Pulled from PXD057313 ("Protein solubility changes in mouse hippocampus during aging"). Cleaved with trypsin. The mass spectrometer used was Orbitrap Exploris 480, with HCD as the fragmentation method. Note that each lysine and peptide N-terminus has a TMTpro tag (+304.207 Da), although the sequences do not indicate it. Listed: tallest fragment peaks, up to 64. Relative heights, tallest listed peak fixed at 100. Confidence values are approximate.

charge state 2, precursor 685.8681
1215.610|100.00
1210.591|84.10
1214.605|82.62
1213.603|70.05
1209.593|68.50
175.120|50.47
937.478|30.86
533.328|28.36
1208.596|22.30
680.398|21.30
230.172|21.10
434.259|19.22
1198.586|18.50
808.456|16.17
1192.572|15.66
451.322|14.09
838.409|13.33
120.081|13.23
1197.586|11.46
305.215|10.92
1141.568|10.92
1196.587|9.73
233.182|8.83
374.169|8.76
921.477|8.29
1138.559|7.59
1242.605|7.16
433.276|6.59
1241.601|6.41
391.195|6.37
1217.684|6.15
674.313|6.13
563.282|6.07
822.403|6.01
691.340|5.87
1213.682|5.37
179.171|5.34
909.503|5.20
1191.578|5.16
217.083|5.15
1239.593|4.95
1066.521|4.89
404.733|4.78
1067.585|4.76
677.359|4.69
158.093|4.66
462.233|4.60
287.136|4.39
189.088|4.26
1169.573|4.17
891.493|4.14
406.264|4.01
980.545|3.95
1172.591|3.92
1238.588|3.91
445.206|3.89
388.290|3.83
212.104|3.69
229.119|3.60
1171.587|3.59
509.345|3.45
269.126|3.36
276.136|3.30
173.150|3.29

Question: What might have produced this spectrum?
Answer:
  EVFQTASER | secure, 99%

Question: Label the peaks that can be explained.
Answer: [(175.120, "y1"), (937.478, "y8"), (533.328, "b2"), (680.398, "b3"), (434.259, "b1"), (808.456, "b4"), (838.409, "y7"), (120.081, "imm F"), (305.215, "whole tag"), (374.169, "y3-17"), (391.195, "y3"), (674.313, "y6-17"), (563.282, "y5"), (691.340, "y6"), (909.503, "b5"), (677.359, "prec-17^2"), (158.093, "y1-17"), (462.233, "y4"), (287.136, "y2-17"), (891.493, "b5-18"), (406.264, "a1"), (980.545, "b6"), (445.206, "y4-17")]

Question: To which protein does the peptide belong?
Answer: MMS19 nucleotide excision repair protein homolog (Mms19, Q9D071), residues 309 to 317.